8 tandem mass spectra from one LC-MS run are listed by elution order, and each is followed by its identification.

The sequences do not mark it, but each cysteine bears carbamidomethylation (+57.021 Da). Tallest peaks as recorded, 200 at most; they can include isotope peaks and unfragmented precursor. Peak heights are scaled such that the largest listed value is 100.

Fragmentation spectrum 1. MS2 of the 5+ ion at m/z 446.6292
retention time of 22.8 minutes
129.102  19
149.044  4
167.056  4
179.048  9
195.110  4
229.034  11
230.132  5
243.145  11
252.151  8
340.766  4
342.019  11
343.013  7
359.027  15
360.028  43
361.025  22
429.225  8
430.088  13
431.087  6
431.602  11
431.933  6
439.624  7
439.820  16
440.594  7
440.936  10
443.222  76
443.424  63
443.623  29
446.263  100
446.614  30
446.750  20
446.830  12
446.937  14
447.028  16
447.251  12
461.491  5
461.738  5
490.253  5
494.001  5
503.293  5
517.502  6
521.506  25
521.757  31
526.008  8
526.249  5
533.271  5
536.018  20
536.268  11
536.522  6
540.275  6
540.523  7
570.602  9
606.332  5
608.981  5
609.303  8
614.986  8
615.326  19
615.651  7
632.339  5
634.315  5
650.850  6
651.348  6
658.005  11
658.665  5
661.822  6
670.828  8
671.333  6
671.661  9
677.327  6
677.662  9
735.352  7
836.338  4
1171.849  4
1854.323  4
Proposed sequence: KEEERQEALRQAEEERKA
Confidence in the match: highly likely, 90%
Chemical formula: C90H153N31O35
Bond coverage: 7 of 17
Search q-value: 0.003
Observed mass: 2228.110 Da
Residues whose order the peaks leave open: K1-E2, E4-E7, L9-A12, E15-A18
Fragment matches: 243.15 y4-18(2+); 252.15 y4(2+); 443.22 precursor-17(5+); 443.42 precursor-17(5+) M+1; 443.62 precursor-17(5+) M+2; 490.25 b12(3+); 503.29 y4; 533.27 b13(3+); 606.33 y10-18(2+); 614.99 y15(3+); 615.33 y10(2+); 632.34 y5; 650.85 y11(2+); 651.35 y11(2+) M+1; 658.01 y16(3+)

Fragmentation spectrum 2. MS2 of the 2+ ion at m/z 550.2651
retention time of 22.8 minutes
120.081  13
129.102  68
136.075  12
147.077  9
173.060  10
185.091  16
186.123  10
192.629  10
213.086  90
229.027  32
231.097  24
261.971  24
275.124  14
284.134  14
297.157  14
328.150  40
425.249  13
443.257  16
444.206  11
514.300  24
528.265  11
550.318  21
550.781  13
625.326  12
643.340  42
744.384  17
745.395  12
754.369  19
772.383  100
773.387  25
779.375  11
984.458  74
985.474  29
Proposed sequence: KAAATAEEPDP
Confidence in the match: almost certain, 99%
Chemical formula: C46H74N12O19
Bond coverage: 6 of 10
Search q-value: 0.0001
Observed mass: 1098.516 Da
Residues whose order the peaks leave open: K1-T5
Fragment matches: 213.09 y2-18; 231.10 y2; 328.15 y3; 425.25 b5-18; 443.26 b5; 514.30 b6; 625.33 b7-18; 643.34 b7; 744.38 a8; 754.37 b8-18; 772.38 b8; 773.39 b8 M+1; 984.46 b10

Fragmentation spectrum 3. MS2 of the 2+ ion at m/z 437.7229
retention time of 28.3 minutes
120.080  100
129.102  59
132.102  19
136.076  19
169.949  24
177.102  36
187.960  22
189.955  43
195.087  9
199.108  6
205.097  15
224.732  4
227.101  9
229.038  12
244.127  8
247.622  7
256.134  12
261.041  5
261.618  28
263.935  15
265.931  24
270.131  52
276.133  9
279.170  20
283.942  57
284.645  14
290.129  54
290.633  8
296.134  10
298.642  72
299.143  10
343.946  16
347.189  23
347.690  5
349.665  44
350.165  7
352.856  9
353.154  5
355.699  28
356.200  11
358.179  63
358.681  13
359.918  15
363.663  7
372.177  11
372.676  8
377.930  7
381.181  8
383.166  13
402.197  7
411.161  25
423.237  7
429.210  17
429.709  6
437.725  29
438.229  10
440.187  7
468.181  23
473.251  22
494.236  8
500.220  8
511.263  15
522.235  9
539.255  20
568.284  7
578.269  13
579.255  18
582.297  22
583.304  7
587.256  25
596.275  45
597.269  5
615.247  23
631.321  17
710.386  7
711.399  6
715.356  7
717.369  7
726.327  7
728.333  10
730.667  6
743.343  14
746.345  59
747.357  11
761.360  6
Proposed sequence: KDSAHGFL
Confidence in the match: almost certain, 99%
Chemical formula: C39H59N11O12
Bond coverage: 6 of 7
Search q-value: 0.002
Observed mass: 873.431 Da
Residues whose order the peaks leave open: S3-A4
Fragment matches: 120.08 imm. F; 132.10 y1; 177.10 internal GF-28; 195.09 internal HG; 205.10 internal GF; 227.10 b2-17; 244.13 b2; 261.62 b5-17(2+); 270.13 b5(2+); 279.17 y2; 290.13 b6-17(2+); 290.63 b6-17(2+) M+1; 296.13 internal SAH; 298.64 b6(2+); 299.14 b6(2+) M+1; 353.15 internal SAHG; 363.66 b7-17(2+); 372.18 b7(2+); 372.68 b7(2+) M+1; 402.20 b4; 411.16 internal DSAH; 429.21 precursor-17(2+); 429.71 precursor-17(2+) M+1; 437.73 precursor(2+); 438.23 precursor(2+) M+1; 473.25 y4; 511.26 a5; 522.24 b5-17; 539.26 b5; 568.28 a6; 578.27 b6-18; 579.26 b6-17; 596.28 b6; 631.32 y6; 726.33 b7-17; 728.33 y7-18; 743.34 b7; 746.35 y7

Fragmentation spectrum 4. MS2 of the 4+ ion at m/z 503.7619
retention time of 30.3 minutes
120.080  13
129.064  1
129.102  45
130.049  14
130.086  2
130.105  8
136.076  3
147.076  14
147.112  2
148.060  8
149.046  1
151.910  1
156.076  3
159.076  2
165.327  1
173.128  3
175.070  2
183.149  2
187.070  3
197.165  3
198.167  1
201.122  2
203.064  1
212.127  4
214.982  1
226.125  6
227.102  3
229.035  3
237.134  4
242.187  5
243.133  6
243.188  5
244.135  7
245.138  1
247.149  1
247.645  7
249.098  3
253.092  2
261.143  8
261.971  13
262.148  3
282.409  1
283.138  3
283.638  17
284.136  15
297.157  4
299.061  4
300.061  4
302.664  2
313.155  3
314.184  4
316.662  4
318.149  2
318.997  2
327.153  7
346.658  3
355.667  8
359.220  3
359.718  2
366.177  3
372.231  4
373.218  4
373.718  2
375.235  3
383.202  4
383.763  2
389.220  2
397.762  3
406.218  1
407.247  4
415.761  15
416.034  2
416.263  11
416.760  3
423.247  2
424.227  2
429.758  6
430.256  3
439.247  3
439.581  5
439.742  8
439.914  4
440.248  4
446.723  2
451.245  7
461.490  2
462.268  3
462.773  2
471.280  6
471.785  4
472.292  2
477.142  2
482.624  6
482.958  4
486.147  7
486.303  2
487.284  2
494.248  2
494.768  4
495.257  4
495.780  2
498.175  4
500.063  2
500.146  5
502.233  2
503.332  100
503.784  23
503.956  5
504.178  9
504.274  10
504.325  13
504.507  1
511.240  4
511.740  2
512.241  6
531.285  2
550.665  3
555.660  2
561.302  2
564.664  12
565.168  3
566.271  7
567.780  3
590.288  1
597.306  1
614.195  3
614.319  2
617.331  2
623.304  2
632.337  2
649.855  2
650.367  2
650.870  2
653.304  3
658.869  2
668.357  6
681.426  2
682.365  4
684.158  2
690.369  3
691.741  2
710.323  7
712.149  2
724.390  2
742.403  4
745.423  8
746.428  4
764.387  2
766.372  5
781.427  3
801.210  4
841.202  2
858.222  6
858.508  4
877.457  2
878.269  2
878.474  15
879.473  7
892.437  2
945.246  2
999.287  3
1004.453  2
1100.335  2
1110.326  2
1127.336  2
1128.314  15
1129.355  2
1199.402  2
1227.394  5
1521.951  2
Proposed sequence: KAHSPQGEGEIPLHRGEAV
Confidence in the match: highly likely, 90%
Chemical formula: C86H138N28O28
Bond coverage: 9 of 18
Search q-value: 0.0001
Observed mass: 2011.018 Da
Residues whose order the peaks leave open: K1-S4, G7-G9, R15-V19
Fragment matches: 261.14 b5(2+); 316.66 b6-17(2+); 406.22 b4-18; 424.23 b4; 439.74 y8(2+); 440.25 y8(2+) M+1; 446.72 b9(2+); 487.28 y9-18(2+); 511.24 b10(2+); 511.74 b10(2+) M+1; 531.29 y5; 567.78 b11(2+); 668.36 y6; 682.37 y13(2+); 764.39 y7-17; 781.43 y7; 878.47 y8; 879.47 y8 M+1; 892.44 b9; 1004.45 b10-17

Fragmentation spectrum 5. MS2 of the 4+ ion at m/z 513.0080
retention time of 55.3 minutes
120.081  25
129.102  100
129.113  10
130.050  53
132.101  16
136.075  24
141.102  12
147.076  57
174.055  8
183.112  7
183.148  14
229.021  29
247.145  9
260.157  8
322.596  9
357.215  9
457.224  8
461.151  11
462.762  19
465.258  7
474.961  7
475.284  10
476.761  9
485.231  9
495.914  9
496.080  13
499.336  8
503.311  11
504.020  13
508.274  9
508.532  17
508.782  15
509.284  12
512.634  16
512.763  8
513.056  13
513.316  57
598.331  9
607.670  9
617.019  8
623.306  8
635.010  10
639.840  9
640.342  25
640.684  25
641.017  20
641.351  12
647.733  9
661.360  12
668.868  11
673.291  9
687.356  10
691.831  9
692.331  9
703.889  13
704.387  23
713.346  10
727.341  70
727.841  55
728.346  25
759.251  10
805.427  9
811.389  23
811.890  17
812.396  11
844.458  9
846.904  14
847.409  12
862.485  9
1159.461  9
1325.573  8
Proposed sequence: KWLNVHYHCSGAPAAPLQ
Confidence in the match: highly likely, 90%
Chemical formula: C93H137N27O24S
Bond coverage: 6 of 17
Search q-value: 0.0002
Observed mass: 2048.003 Da
Residues whose order the peaks leave open: K1-G11, P13-A14
Fragment matches: 130.05 y1-17; 136.08 imm. Y; 147.08 y1; 260.16 y2; 357.22 y3; 485.23 b12(3+); 691.83 b11(2+); 692.33 b11(2+) M+1; 727.34 b12(2+); 727.84 b12(2+) M+1; 728.35 b12(2+) M+2; 811.39 b14(2+); 811.89 b14(2+) M+1; 812.40 b14(2+) M+2; 846.90 b15(2+); 847.41 b15(2+) M+1

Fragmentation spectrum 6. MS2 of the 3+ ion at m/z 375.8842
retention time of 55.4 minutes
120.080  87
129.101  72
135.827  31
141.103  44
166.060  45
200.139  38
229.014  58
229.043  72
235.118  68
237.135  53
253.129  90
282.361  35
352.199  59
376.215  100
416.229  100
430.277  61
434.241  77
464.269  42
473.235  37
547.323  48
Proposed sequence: KFGTINIVHP
Confidence in the match: highly likely, 90%
Chemical formula: C53H84N14O13
Bond coverage: 4 of 9
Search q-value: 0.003
Observed mass: 1124.631 Da
Residues whose order the peaks leave open: K1-T4, N6-I7, H9-P10
Fragment matches: 120.08 imm. F; 235.12 y2-18; 237.14 internal VH; 253.13 y2; 352.20 y3; 416.23 b4-18; 434.24 b4; 547.32 b5

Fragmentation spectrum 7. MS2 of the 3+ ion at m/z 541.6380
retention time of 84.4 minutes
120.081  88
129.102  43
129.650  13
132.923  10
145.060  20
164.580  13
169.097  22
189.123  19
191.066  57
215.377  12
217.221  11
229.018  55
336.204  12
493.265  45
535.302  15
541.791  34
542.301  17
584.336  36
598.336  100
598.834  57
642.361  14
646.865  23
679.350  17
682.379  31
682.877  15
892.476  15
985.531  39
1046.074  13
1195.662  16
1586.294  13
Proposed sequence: KAGIFPSHFPLPAAVA
Confidence in the match: highly likely, 90%
Chemical formula: C79H119N19O18
Bond coverage: 5 of 15
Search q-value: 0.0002
Observed mass: 1621.892 Da
Residues whose order the peaks leave open: K1-F9, P10-L11, V15-A16
Fragment matches: 120.08 b3-18(2+); 169.10 internal PA; 189.12 y2; 493.27 b9(2+); 598.34 b11(2+); 598.83 b11(2+) M+1; 646.87 b12(2+); 682.38 b13(2+); 682.88 b13(2+) M+1; 985.53 b9; 1195.66 b11

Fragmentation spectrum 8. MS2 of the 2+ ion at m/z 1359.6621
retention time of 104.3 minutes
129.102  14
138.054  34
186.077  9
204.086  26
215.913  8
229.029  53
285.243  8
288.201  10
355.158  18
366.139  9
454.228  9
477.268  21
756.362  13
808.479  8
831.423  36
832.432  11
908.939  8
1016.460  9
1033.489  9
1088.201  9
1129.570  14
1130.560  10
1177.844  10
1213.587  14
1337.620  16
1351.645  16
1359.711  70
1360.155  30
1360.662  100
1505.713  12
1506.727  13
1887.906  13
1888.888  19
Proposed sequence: KGAGPESEPYIFQTPEGVPEQPTFL
Confidence in the match: highly likely, 90%
Chemical formula: C125H184N28O40
Bond coverage: 6 of 24
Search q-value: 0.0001
Observed mass: 2717.310 Da
Residues whose order the peaks leave open: K1-E8, P9-Y10, F12-T14, P15-V18, P19-Q21, P22-L25
Fragment matches: 355.16 internal PEQ; 454.23 internal VPEQ; 477.27 y4; 756.36 b8; 831.42 y7; 832.43 y7 M+1; 1016.46 b10; 1129.57 b11; 1213.59 y11; 1505.71 b14; 1506.73 b14 M+1; 1887.91 b18

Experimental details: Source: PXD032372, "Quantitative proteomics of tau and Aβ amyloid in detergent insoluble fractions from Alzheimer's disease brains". organism=Homo sapiens. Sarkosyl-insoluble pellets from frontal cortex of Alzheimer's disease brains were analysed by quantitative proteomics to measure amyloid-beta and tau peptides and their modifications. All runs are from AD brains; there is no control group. Sample details: material: frontal cortex; clinical group: Alzheimer's disease. Cleaved with Lys-N. Mass spectrometer: Orbitrap Eclipse. Fragmentation method: HCD.